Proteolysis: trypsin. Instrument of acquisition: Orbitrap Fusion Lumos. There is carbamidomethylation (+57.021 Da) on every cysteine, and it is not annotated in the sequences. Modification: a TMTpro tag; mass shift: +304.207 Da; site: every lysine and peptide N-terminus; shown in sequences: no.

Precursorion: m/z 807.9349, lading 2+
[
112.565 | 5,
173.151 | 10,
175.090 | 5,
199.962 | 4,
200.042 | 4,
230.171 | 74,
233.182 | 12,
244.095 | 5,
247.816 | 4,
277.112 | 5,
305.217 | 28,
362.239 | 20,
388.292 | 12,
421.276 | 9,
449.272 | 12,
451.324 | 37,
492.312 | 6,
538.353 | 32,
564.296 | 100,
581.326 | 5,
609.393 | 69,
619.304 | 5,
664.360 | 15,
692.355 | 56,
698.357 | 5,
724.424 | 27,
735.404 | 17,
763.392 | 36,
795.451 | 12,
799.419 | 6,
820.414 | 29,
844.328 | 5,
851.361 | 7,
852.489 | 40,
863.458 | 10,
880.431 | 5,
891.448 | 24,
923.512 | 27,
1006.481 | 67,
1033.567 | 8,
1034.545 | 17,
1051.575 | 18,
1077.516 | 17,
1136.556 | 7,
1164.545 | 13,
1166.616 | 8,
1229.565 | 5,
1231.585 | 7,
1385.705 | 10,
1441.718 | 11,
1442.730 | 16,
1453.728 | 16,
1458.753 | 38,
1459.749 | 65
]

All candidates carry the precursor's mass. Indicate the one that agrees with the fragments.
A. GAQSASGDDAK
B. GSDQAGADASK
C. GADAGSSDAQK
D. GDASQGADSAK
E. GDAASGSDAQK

Candidate B, GSDQAGADASK. A count of matched b and y ions gives 4 for A, 19 for B, 5 for C, 11 for D and 5 for E.

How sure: 0.99
Ion assignments: internal-DQ 244.10; tag ion 305.22; b(1) 362.24; a(2) 421.28; b(2) 449.27; y(1) 451.32; y(2) 538.35; b(3) 564.30; y(3) 609.39; a(4) 664.36; b(4) 692.36; y(4) 724.42; b(5) 763.39; y(5) 795.45; p-NH3^2 799.42; b(6) 820.41; y(6) 852.49; a(7) 863.46; b(7) 891.45; y(7) 923.51; b(8) 1006.48; y(8)-H2O 1033.57; y(8)-NH3 1034.55; y(8) 1051.58; b(9) 1077.52; a(10) 1136.56; b(10) 1164.55; y(9) 1166.62